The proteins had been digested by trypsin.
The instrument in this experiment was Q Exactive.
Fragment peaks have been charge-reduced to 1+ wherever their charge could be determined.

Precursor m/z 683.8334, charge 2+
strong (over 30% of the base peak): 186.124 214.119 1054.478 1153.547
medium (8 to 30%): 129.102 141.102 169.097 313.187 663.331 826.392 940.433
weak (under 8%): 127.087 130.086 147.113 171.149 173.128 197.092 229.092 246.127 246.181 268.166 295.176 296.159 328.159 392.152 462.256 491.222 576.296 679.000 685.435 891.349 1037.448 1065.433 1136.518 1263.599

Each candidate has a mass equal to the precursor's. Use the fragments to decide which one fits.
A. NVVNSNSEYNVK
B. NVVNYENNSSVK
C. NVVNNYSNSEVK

C fits best. Matches (b and y ions) = 7 for A, 7 for B and 11 for C.

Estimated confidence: 99%
Fragment annotation:
129.102 → y1-H2O
130.086 → y1-NH3
147.113 → y1
186.124 → a2
197.092 → b2-NH3
214.119 → b2
229.092 → int. NN
246.181 → y2
295.176 → b3-H2O
296.159 → b3-NH3
313.187 → b3
328.159 → int. VNN
462.256 → y4
491.222 → int. VNNY
576.296 → y5
663.331 → y6
826.392 → y7
940.433 → y8
1037.448 → y9-NH3
1054.478 → y9
1136.518 → y10-NH3
1153.547 → y10